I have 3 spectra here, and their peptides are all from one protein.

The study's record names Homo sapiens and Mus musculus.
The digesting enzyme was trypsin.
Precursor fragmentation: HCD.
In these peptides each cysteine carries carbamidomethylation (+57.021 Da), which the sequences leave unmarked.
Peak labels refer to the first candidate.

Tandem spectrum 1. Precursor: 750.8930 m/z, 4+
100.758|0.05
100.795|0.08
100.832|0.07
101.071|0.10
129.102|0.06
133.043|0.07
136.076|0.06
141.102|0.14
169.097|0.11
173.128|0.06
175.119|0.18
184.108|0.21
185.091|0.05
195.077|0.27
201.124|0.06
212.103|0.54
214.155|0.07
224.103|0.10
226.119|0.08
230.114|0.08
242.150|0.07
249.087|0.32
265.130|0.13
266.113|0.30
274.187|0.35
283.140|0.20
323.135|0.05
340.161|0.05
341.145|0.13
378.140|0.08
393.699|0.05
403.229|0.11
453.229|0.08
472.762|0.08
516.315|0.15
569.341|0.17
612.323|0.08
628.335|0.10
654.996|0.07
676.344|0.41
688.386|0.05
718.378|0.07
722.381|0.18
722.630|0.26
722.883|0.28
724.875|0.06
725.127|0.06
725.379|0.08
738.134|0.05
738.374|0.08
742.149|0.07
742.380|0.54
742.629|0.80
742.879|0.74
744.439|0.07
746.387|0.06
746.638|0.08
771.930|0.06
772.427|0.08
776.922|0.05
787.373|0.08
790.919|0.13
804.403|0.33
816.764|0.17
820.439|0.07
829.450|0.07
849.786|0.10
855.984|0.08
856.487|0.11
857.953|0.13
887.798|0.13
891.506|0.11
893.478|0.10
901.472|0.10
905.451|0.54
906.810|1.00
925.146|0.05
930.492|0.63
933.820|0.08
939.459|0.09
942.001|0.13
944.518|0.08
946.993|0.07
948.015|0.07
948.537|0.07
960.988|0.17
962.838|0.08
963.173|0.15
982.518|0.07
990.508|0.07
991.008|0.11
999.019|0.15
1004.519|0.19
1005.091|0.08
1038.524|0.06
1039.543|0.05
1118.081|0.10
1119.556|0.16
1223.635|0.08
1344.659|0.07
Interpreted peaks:
175.119 → y1 +R
274.187 → y2 +V
403.229 → y3 +E
516.315 → y4 +L
676.344 → y5 +C
804.403 → y6 +Q
905.451 → y7 +T
453.229 → y7²⁺
1004.519 → y8 +V
1344.659 → y11 +PQD
1118.081 → y19²⁺
816.764 → y21³⁺ +GR
849.786 → y22³⁺ +V
887.798 → y23³⁺ +N
906.810 → y24³⁺ +G
930.492 → y25³⁺ +A
962.838 → y26³⁺ +P
722.381 → y26⁴⁺
212.103 → b2 +NP
283.140 → b3 +A
340.161 → b4 +G
999.019 → b19²⁺
787.373 → y6-NH3
393.699 → y6-H2O²⁺
195.077 → b2-NH3
265.130 → b3-H2O
266.113 → b3-NH3
323.135 → b4-NH3
820.439 → b16-NH3²⁺
990.508 → b19-NH3²⁺
1039.543 → b20-H2O²⁺
184.108 → a2
746.387 → precursor-H2O⁴⁺
746.638 → precursor-NH3⁴⁺
141.102 → internal PA-CO
169.097 → internal PA
173.128 → internal VT-CO
201.124 → internal VT
226.119 → internal PQ
230.114 → internal TQ
341.145 → internal PQD
101.071 → imm. Q
133.043 → imm. C(cam)
722.630 → y26⁴⁺ iso1
722.883 → y26⁴⁺ iso2
963.173 → y26³⁺ iso1
991.008 → b19-NH3²⁺ iso1
Peptide call: NPAGNVGRPAVQRLPEPQDVTQCLEVR - 99%

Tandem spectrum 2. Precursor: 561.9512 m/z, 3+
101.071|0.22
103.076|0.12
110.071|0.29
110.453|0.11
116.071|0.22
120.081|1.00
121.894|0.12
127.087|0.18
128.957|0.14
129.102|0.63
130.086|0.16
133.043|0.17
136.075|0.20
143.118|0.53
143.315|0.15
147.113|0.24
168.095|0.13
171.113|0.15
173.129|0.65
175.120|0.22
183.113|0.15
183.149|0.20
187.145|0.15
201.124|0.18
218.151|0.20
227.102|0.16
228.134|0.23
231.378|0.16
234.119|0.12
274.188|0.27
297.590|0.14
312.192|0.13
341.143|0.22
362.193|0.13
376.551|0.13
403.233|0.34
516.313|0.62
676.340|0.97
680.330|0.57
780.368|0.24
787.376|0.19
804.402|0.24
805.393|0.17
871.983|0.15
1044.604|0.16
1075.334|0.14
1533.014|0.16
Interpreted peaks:
175.120 → y1 +R
274.188 → y2 +V
403.233 → y3 +E
516.313 → y4 +L
676.340 → y5 +C
804.402 → y6 +Q
680.330 → b6
787.376 → y6-NH3
183.149 → a2
312.192 → a3
101.071 → imm. Q
133.043 → imm. C(cam)
Peptide call: LPEPQDVTQCLEVR - 99%

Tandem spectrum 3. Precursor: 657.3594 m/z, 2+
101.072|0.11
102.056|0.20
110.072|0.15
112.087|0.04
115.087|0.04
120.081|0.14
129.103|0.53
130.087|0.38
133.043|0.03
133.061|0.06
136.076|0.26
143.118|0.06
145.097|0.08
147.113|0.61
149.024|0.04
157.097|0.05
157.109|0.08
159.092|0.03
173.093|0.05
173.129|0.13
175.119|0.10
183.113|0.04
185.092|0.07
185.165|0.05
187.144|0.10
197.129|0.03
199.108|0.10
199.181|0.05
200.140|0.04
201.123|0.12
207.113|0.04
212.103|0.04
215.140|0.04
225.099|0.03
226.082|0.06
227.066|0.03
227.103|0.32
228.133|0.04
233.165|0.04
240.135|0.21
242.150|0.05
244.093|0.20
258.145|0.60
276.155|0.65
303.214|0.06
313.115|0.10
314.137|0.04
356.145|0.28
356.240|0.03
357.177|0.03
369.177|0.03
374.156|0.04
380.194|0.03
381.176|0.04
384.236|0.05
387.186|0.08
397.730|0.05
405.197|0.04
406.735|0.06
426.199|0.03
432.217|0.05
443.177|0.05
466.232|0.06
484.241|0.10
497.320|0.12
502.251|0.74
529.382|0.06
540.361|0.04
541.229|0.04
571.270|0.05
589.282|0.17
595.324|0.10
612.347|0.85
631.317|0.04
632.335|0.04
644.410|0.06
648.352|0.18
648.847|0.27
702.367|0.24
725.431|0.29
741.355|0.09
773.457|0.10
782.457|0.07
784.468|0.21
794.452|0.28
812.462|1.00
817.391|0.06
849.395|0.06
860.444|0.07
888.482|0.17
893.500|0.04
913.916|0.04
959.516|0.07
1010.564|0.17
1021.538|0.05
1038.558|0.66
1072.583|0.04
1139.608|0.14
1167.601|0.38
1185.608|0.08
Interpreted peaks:
147.113 → y1 +K
276.155 → y2 +E
405.197 → y3 +E
502.251 → y4 +P
589.282 → y5 +S
702.367 → y6 +L
817.391 → y7 +D
384.236 → b3 +RNL
497.320 → b4 +L
612.347 → b5 +D
725.431 → b6 +L
812.462 → b7 +S
406.735 → b7²⁺
1038.558 → b9 +PE
1167.601 → b10 +E
129.103 → y1-H2O
130.087 → y1-NH3
258.145 → y2-H2O
387.186 → y3-H2O
484.241 → y4-H2O
571.270 → y5-H2O
595.324 → b5-NH3
794.452 → b7-H2O
397.730 → b7-H2O²⁺
1021.538 → b9-NH3
356.240 → a3
784.468 → a7
1010.564 → a9
1139.608 → a10
648.352 → precursor-H2O²⁺
648.847 → precursor-NH3²⁺
157.097 → internal SP-CO
173.129 → internal LS-CO
183.113 → internal LS-H2O
185.092 → internal SP
199.108 → internal PE-CO
200.140 → internal NL-CO
201.123 → internal LS
227.103 → internal PE
228.133 → internal NL
314.137 → internal SPE
356.145 → internal PEE
443.177 → internal SPEE
102.056 → imm. E
112.087 → imm. R-NH3
Peptide call: RNLLDLSPEEK - 99%
Likely also present: DQIVDLTVGNNK [z=2] - b2 244.093, b3 357.177, y4 432.217, y6 632.335, y8 860.444, y9 959.516

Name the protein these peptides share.
5,6-dihydroxyindole-2-carboxylic acid oxidase (Tyrp1, P07147, Mus musculus).

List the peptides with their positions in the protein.
RNLLDLSPEEK (131-141), NPAGNVGRPAVQRLPEPQDVTQCLEVR (314-340), LPEPQDVTQCLEVR (327-340).

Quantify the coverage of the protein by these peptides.
The protein has 537 residues and they cover 38 of them (7%).